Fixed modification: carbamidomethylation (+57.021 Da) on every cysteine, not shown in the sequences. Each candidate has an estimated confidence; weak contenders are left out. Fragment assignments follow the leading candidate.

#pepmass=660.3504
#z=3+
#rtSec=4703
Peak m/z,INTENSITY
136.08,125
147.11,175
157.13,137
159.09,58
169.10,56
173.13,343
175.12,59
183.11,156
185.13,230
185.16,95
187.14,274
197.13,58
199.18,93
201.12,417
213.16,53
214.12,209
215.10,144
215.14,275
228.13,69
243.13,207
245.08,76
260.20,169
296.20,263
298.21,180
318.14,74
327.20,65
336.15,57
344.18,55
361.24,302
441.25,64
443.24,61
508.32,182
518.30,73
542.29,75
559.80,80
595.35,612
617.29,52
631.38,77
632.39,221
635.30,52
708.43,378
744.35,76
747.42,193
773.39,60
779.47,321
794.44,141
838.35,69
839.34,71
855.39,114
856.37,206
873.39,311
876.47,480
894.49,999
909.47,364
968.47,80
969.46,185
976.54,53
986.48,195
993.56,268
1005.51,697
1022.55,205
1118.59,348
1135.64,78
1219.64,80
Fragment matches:
147.11 → y1
260.20 → y2
361.24 → y3
508.32 → y4
595.35 → y5
708.43 → y6
779.47 → y7
894.49 → y8
993.56 → y9
214.12 → b2
327.20 → b3
441.25 → b4
542.29 → b5
744.35 → b7
873.39 → b8
986.48 → b9
976.54 → y9-NH3
855.39 → b8-H2O
856.37 → b8-NH3
968.47 → b9-H2O
969.46 → b9-NH3
157.13 → internal-AI-CO
185.13 → internal-AI
185.16 → internal-LV-CO
187.14 → internal-TL-CO
197.13 → internal-TL-H2O
213.16 → internal-LV
215.10 → internal-VD
215.14 → internal-TL
228.13 → internal-NL
243.13 → internal-EL
245.08 → internal-DE
318.14 → internal-SFT-H2O
336.15 → internal-SFT
First choice: VNLNTSDELVDAISFTLK
P(correct): 0.99
Runners-up: -
Calculated mass: 1978.0259 Da; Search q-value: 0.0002; Source protein: GCS light chain (PSYICH_LOCUS11870, A0A9P0D6B0); Organism: Psylliodes chrysocephalus; Residues whose order the peaks leave open: V1-N2, S6-D7
Likely co-fragmented peptide: VTIEEDGTITIK, charge 2, m/z 659.86; its peaks: b2 201.12, y7 747.42, y8 876.47, y9 1005.51, y10 1118.59, y11 1219.64

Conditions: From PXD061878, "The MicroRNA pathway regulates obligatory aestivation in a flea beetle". Taxonomy: Psylliodes chrysocephalus. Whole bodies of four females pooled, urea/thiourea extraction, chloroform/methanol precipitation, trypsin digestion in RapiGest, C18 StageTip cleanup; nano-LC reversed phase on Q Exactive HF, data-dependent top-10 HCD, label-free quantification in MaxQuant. The sample: material: whole body, adult females (pool of 4). Peptides were produced with trypsin as the protease. The spectra were recorded with HCD fragmentation.